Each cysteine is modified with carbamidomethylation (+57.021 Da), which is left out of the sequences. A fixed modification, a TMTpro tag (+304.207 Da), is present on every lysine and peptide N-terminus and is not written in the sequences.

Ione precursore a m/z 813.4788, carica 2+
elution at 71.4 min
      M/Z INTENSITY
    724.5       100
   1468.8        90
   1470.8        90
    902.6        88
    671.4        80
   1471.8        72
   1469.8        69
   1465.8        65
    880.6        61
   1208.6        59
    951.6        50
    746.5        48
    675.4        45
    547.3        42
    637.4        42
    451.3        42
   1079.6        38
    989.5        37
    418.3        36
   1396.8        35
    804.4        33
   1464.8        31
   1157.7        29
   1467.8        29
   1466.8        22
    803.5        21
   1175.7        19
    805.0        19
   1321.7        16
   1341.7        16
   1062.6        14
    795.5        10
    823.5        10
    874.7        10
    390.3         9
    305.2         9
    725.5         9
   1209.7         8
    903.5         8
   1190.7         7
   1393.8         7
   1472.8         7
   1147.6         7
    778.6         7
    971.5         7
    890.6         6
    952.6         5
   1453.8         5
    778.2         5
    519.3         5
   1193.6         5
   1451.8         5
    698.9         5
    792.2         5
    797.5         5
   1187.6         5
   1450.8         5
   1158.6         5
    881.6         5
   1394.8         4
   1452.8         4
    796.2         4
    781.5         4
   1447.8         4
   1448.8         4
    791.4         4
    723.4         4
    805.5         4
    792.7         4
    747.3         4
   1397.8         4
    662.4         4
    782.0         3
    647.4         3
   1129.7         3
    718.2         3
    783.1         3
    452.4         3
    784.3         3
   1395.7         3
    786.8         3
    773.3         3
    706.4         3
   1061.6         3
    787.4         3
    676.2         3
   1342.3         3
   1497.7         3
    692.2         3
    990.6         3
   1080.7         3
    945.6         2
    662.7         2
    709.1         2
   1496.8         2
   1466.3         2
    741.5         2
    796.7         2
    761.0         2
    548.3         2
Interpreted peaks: 451.3 is y1 | 637.4 is y2 | 724.5 is y3 | 823.5 is y4 | 880.6 is y5 | 951.6 is y6 | 1079.6 is y7 | 1208.6 is y8 | 418.3 is b1 | 547.3 is b2 | 675.4 is b3 | 746.5 is b4 | 803.5 is b5 | 902.6 is b6 | 989.5 is b7 | 1175.7 is b8 | 706.4 is y3-18 | 1061.6 is y7-18 | 1062.6 is y7-17 | 1190.7 is y8-18 | 971.5 is b7-18 | 1157.7 is b8-18 | 390.3 is a1 | 519.3 is a2 | 647.4 is a3 | 874.7 is a6 | 804.4 is prec-18(2+) | 452.4 is y1 isotope | 548.3 is b2 isotope | 725.5 is y3 isotope | 747.3 is b4 isotope | 881.6 is y5 isotope | 903.5 is b6 isotope | 952.6 is y6 isotope | 990.6 is b7 isotope | 1080.7 is y7 isotope | 1209.7 is y8 isotope
Top candidate: LEQAGVSWK (confidence 99%)
PTMs: only the fixed ones
Calculated monoisotopic mass: 1624.9434 Da
Precursor mass error: -0.2 ppm
Cleavages seen: 8 of 8
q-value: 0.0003
Protein match: phospholipase C (KY5_7016, A0A291QKM9)
Observed mass: 1624.943 Da
Residues whose order the peaks leave open: none

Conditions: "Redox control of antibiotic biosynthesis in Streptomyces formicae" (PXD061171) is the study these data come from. Derived from Streptomyces formicae. Conditions of this sample: material: whole-cell biomass; medium: SFM agar; time: 5 days growth. Enzyme: trypsin. Setup: Orbitrap Eclipse, CID. Fragment tolerance: 0.5 m/z.